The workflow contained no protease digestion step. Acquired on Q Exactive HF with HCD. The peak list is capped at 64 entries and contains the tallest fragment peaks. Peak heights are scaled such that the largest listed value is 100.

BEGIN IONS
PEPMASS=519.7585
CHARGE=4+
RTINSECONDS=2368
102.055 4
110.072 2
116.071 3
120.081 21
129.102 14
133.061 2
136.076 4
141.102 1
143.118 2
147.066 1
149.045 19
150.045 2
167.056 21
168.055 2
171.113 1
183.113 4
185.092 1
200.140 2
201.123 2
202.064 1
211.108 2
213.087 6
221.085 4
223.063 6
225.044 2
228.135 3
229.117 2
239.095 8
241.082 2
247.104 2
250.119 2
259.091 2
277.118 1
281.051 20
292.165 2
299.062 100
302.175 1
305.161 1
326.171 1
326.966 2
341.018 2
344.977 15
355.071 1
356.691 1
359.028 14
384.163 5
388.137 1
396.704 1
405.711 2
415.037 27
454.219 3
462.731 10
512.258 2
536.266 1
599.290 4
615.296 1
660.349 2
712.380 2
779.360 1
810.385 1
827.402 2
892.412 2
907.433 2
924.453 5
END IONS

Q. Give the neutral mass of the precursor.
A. 2075.005 Da = 4 × (m/z − 1.00728).

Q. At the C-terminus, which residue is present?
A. Asparagine (N)

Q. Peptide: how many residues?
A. Residue count: 17.

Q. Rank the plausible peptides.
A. LNYKVEEEFPDLSKHNN 99%

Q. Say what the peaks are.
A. 102.055 is imm(E) | 110.072 is imm(H) | 120.081 is imm(F) | 133.061 is y1 | 136.076 is imm(Y) | 200.140 is a2 | 211.108 is b2-NH3 | 228.135 is b2 | 247.104 is y2 | 356.691 is y6(2+) | 384.163 is y3 | 454.219 is y8-NH3(2+) | 462.731 is y8(2+) | 512.258 is y4 | 536.266 is y9(2+) | 599.290 is y5 | 712.380 is y6 | 779.360 is y13(2+) | 827.402 is y7 | 907.433 is y8-NH3 | 924.453 is y8